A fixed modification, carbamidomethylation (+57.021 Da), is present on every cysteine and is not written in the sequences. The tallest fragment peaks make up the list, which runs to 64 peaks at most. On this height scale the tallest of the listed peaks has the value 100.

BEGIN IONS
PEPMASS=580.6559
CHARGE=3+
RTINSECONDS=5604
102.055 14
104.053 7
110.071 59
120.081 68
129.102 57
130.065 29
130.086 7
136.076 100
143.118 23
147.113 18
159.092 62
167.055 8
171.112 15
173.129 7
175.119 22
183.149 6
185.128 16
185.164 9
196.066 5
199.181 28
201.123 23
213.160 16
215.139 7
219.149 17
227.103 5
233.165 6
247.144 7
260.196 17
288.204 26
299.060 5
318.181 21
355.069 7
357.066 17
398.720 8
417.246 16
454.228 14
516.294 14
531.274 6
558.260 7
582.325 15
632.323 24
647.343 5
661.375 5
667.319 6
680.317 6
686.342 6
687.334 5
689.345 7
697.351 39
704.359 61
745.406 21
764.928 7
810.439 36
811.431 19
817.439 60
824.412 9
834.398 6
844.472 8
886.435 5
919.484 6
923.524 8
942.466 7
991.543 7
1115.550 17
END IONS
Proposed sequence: DIKPENLLLGSNGELK (90%)
Elemental formula: C76H130N20O26
Mass error: -0.4 ppm
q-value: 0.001
Protein's organism: Mus musculus
Neutral mass: 1738.946 Da
Interpreted peaks: 102.06 is imm. E, 129.10 is y1-H2O, 130.09 is y1-NH3, 147.11 is y1, 201.12 is a2, 260.20 is y2, 454.23 is internal-PENL, 582.33 is b11-NH3++, 647.34 is y6, 680.32 is b6-NH3, 686.34 is y7-H2O, 687.33 is y7-NH3, 697.35 is b6, 704.36 is y7, 810.44 is b7, 817.44 is y8, 923.52 is b8

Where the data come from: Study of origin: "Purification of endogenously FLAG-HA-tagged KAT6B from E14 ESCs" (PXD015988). The sample is from Mus musculus. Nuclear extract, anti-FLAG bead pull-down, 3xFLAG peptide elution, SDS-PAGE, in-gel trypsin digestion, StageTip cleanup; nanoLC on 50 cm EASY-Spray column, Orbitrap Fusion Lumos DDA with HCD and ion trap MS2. Sample conditions: strain: E14 embryonic stem cells; material: nuclear extract; genotype: endogenous N-terminal FLAG-HA-tagged Kat6b; treatment: FLAG affinity purification, bait KAT6B; extract: anti-FLAG pull-down eluate, in-gel trypsin digest. Proteins were cut into peptides with trypsin. Fragmentation was carried out by HCD, with Orbitrap Fusion Lumos as the instrument.